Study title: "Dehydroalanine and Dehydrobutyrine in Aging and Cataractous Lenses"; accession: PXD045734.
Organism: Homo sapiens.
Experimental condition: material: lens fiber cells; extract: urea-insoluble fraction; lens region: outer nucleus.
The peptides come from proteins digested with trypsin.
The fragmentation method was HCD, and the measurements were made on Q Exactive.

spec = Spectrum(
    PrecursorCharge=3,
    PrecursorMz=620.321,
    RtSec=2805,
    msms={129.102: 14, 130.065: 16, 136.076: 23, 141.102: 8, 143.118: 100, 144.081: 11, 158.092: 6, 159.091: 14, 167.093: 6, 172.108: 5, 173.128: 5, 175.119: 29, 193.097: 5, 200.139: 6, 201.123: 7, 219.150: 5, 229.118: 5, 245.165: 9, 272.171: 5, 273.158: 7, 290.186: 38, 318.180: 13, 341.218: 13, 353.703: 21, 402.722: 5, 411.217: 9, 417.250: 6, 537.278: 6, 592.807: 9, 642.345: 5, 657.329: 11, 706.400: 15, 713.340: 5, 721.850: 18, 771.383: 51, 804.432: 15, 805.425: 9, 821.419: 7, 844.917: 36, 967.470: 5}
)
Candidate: [+57.0215]-IFVEESIYDEFVRR (prob. 85%); alternatively none of these (prob. 15%)
Formula: C85H127N21O26
Calculated mass: 1857.9261 Da
Intensity explained: 72%
Bond coverage: 8 of 13
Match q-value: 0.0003
Order not shown by the fragments: S6-Y8, E10-R13
Peaks accounted for:
y_1	175.12
y_5	706.40
y_5 2+	353.70
y_6	821.42
y_6 2+	411.22
y_9 2+	592.81
y_10 2+	657.33
y_11 2+	721.85
y_12 2+	771.38
y_13 2+	844.92
b_2	318.18
b_3	417.25
y_1-NH3	158.09
y_7-NH3	967.47
y_11-NH3 2+	713.34
a_1	143.12
a_2	290.19
internal SI-CO	173.13
internal SI	201.12
internal VE	229.12
imm(Y)	136.08